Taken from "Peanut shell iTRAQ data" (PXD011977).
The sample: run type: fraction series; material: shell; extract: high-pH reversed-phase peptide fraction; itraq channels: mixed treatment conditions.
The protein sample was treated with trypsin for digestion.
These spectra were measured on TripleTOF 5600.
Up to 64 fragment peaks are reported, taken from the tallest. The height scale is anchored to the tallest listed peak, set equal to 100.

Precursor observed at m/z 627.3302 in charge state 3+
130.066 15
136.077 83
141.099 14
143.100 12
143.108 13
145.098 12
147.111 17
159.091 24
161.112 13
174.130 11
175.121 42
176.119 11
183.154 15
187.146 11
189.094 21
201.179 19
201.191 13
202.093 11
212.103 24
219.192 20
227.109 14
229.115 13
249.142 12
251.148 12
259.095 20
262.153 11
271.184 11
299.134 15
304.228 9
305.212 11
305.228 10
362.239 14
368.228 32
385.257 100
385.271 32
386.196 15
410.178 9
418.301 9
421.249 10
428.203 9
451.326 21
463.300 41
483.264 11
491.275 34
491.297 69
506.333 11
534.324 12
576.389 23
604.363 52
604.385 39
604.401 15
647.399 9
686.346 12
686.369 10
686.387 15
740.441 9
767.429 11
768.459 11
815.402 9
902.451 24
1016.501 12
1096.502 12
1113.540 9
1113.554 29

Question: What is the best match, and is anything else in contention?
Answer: [+304.2054]-WLYPNSEWDPLR, 0.99

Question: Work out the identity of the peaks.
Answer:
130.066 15 unknown
136.077 83 immonium Y
141.099 14 unknown
143.100 12 unknown
143.108 13 unknown
145.098 12 unknown
147.111 17 unknown
159.091 24 immonium W
161.112 13 unknown
174.130 11 unknown
175.121 42 y(1)
176.119 11 unknown
183.154 15 unknown
187.146 11 unknown
189.094 21 unknown
201.179 19 unknown
201.191 13 unknown
202.093 11 unknown
212.103 24 PN internal
219.192 20 unknown
227.109 14 unknown
229.115 13 unknown
249.142 12 unknown
251.148 12 unknown
259.095 20 unknown
262.153 11 unknown
271.184 11 y(2)-NH3
299.134 15 unknown
304.228 9 unknown
305.212 11 unknown
305.228 10 unknown
362.239 14 unknown
368.228 32 y(3)-NH3
385.257 100 y(3)
385.271 32 unknown
386.196 15 unknown
410.178 9 unknown
418.301 9 unknown
421.249 10 unknown
428.203 9 unknown
451.326 21 unknown
463.300 41 a(1)
483.264 11 y(4)-NH3
491.275 34 unknown
491.297 69 b(1)
506.333 11 unknown
534.324 12 unknown
576.389 23 a(2)
604.363 52 unknown
604.385 39 b(2)
604.401 15 unknown
647.399 9 unknown
686.346 12 y(11)-H2O++
686.369 10 y(5)
686.387 15 unknown
740.441 9 unknown
767.429 11 b(3)
768.459 11 unknown
815.402 9 y(6)
902.451 24 y(7)
1016.501 12 y(8)
1096.502 12 y(9)-NH3
1113.540 9 y(9)
1113.554 29 unknown

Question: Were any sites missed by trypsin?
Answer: No.